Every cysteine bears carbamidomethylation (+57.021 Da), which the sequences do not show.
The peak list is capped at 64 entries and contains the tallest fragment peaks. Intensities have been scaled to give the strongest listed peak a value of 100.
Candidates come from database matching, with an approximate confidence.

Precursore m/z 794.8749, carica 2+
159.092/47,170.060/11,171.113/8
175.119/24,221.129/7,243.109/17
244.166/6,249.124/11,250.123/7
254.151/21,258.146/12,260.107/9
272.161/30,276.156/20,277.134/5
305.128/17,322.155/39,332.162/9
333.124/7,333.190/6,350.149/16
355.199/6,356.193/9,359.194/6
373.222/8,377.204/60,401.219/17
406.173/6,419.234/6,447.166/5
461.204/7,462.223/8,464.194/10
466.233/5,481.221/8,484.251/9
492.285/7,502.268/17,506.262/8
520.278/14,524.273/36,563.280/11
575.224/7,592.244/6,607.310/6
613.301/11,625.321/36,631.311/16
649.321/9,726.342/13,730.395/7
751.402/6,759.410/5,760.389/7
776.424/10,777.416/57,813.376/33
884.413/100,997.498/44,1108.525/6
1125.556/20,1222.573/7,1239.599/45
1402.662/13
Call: WYNQIASYTSAER (high, 99%)
Theoretical neutral mass: 1587.7318 Da
Precursor error: +2.2 ppm
Explained intensity: 50%
Bonds covered: 9 of 12
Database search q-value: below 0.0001
Species: Bombyx mori
Stretches of unproven order: T9-E12
Peak labels: 884.413 = y8; 159.092 = W immonium; 1239.599 = y11; 997.498 = y9; 322.155 = a2; 813.376 = y7; 272.161 = internal-IAS; 175.119 = y1; 254.151 = internal-IAS-H2O; 1125.556 = y10; 243.109 = internal-NQ; 350.149 = b2; 726.342 = y6; 1402.662 = y12; 563.280 = y5; 464.194 = b3; 356.193 = internal-NQI; 575.224 = b4-NH3; 1222.573 = y11-NH3; 406.173 = internal-YNQ; 1108.525 = y10-NH3; 447.166 = b3-NH3

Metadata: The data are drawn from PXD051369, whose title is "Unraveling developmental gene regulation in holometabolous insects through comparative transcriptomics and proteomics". Sample origin: Bombyx mori. Conditions of this sample: material: whole animal; time: pupa, day 3 post-pupation; stage: pupa. Cleavage enzyme: trypsin. Note that the data were acquired on Orbitrap Exploris 480 with HCD fragmentation.